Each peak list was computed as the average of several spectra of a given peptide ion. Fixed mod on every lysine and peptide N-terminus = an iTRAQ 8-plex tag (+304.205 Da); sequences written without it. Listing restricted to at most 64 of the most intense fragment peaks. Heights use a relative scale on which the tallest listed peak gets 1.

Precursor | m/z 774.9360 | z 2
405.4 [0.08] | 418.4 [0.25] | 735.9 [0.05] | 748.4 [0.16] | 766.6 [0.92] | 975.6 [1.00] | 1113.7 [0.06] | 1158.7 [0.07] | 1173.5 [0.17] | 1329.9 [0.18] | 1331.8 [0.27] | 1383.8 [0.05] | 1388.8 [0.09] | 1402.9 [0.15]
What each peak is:
418.4 → y3+
975.6 → y8+
1113.7 → b8-H2O+
Matches:
* VAVNTTIQNER - tentative

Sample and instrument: The sample analysed here came from Arabidopsis thaliana. Fragmentation type: CID. Fragment tolerance: 0.5 m/z.